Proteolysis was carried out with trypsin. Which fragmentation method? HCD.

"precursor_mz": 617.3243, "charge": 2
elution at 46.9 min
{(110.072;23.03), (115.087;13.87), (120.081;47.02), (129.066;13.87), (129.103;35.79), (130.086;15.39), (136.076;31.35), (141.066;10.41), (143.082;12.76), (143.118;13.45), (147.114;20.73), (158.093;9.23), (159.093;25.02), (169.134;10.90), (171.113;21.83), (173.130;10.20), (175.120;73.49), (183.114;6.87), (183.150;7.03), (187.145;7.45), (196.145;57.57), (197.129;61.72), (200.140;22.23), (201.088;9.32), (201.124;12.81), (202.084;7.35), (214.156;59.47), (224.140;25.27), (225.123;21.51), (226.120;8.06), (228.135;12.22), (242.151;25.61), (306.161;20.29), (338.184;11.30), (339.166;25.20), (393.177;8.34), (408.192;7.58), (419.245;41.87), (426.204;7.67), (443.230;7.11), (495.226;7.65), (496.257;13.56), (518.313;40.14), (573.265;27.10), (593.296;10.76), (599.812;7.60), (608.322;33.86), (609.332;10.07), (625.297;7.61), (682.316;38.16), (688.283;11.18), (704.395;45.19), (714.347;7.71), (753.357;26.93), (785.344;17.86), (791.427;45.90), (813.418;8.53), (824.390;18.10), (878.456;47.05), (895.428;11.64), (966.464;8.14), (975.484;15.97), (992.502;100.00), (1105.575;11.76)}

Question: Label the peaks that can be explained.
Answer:
y8: 992.502
y1: 175.120
a2: 214.156
y7: 878.456
y6: 791.427
y5: 704.395
y3: 419.245
y4: 518.313
p-H2O^2: 608.322
b2: 242.151
b2-H2O: 224.140
b3-NH3: 339.166
imm(W): 159.093
int. LN-CO: 200.140
b2-NH3: 225.123
y2: 306.161
y8-NH3: 975.484
int. LN: 228.135
b3-H2O: 338.184
y1-NH3: 158.093
b4-NH3: 426.204
int. NS: 202.084
b4: 443.230

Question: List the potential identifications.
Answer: QLNSSWVLMR (confident, 99%)

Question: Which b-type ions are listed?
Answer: b2 and b4.

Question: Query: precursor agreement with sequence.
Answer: The calculated m/z equals 617.3241; accordingly, the error equals +0.4 ppm.

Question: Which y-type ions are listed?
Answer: y1, y2, y3, y4, y5, y6, y7 and y8.

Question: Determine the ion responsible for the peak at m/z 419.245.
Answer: Peak at m/z 419.245, assigned y3: the last 3 residues (LMR), charge 1+.